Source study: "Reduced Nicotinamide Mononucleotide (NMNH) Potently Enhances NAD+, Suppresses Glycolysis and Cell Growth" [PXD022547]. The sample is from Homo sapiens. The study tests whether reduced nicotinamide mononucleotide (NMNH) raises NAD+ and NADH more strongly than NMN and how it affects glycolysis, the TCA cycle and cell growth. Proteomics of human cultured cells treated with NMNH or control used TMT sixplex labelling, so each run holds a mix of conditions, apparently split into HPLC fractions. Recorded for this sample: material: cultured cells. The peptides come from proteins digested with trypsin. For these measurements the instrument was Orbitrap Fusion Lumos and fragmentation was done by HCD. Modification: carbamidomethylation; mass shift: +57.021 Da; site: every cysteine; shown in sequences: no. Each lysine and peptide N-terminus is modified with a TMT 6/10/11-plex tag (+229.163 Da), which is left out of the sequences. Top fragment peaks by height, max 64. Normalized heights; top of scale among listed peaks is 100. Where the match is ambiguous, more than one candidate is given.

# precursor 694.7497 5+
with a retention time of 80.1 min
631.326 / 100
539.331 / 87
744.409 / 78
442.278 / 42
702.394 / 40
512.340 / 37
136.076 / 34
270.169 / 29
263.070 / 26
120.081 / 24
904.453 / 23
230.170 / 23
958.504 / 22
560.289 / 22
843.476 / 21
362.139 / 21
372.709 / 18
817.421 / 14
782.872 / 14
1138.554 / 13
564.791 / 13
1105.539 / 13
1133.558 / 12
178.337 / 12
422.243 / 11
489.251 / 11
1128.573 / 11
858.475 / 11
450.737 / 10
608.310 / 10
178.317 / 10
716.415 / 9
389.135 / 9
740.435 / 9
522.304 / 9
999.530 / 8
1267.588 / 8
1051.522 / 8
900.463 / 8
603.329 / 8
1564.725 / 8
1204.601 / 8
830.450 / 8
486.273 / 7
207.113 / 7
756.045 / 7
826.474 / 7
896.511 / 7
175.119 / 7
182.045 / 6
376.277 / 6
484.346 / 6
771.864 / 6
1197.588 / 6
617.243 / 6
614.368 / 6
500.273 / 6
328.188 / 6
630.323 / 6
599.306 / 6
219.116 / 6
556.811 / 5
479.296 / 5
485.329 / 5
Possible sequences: {"SGDAAIVDM(+15.99)VPGKPMCVESFSDYPPLGR": "near certain, 99%"}
PTMs: oxidation on M9; Formula: C146[13C]8H243N35[15N]2O47S3; Mass error: -0.3 ppm; Intensity explained: 77%; Backbone bonds with an ion: 18 of 27; Order taken from the database: S1-D3, P11-K13, P14-V17, P25-G27
Identified fragments: 120.08 is immonium F, 136.08 is immonium Y, 175.12 is y1, 230.17 is cleaved tag, 263.07 is DM(+15.99) internal, 270.17 is y5^2, 328.19 is IVD internal, 362.14 is VDM(+15.99) internal, 442.28 is y4, 489.25 is b3, 512.34 is PGK internal, 522.30 is y5-NH3, 539.33 is y5, 560.29 is b4, 603.33 is a5, 617.24 is PMCVE internal, 631.33 is b5, 702.39 is y6, 716.42 is a6, 740.44 is PGKPM internal, 744.41 is b6, 756.05 is y18^3, 817.42 is y7, 843.48 is b7, 858.48 is b13^2, 900.46 is PGKPMC internal, 904.45 is y8, 958.50 is b8, 1051.52 is y9, 1105.54 is b9, 1133.56 is y18^2, 1138.55 is y10, 1204.60 is b10, 1267.59 is y11